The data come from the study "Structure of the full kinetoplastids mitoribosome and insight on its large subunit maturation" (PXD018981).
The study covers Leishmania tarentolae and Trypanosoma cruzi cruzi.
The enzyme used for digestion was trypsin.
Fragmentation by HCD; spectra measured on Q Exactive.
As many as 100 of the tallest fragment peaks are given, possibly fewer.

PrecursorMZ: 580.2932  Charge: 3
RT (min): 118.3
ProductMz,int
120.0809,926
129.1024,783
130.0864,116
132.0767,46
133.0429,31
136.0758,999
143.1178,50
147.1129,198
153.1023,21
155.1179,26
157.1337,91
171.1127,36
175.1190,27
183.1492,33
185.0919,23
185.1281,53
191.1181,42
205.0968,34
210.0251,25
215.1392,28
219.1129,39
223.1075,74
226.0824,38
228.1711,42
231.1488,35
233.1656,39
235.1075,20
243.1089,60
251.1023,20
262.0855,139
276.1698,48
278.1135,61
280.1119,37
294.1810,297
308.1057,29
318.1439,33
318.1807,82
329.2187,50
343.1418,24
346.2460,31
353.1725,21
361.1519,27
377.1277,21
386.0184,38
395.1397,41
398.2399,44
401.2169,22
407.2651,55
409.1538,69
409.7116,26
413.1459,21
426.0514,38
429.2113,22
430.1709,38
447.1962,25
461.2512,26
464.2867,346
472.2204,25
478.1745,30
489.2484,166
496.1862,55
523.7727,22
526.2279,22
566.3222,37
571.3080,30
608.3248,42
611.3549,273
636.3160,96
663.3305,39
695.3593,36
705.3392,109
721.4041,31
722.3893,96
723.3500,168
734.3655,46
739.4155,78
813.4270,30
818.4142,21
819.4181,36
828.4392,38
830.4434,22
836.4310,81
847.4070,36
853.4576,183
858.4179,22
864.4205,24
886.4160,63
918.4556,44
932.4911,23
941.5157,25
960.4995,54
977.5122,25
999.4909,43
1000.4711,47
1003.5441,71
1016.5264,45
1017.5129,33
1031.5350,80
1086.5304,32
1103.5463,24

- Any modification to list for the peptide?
  Yes, the peptide bears carbamidomethylation on C4.

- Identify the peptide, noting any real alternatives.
  KVTC(+57.02)FSYNQFGLFK - 0.99

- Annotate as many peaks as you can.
  136.08 (Imm-Y), 120.08 (Imm-F), 129.10 (y1-H2O), 464.29 (y4), 294.18 (y2), 611.35 (y5), 147.11 (y1), 853.46 (y7), 723.35 (b6), 489.25 (b4), 262.09 (int. TC(+57.02)), 130.09 (y1-NH3), 705.34 (b6-H2O), 636.32 (b5), 722.39 (y6-NH3), 318.18 (int. FGL), 836.43 (y7-NH3), 739.42 (y6), 223.11 (int. SY-CO), 409.15 (int. TC(+57.02)F), 886.42 (b7), 278.11 (int. YN), 243.11 (int. NQ), 496.19 (int. TC(+57.02)FS), 407.27 (y3), 143.12 (int. GL-CO), 329.22 (b3), 276.17 (y2-H2O), 1016.53 (y8), 999.49 (y8-NH3), 608.32 (a5), 228.17 (b2), 395.14 (int. C(+57.02)FS), 280.11 (int. C(+57.02)F-CO), 171.11 (int. GL), 695.36 (a6), 205.10 (int. FG), 1086.53 (y9-NH3), 133.04 (Imm-C(cam)), 308.11 (int. C(+57.02)F), 361.15 (int. VTC(+57.02)), 461.25 (a4), 472.22 (b4-NH3), 447.20 (int. NQFG), 343.14 (int. VTC(+57.02)-H2O), 1103.55 (y9), 858.42 (a7), 353.17 (b6-H2O 2+), 377.13 (int. C(+57.02)FS-H2O), 235.11 (int. FS), 251.10 (int. SY)

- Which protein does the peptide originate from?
  Uncharacterized protein (LtaPh_0704600, A0A640K9I7, Leishmania tarentolae), residues 70 to 83.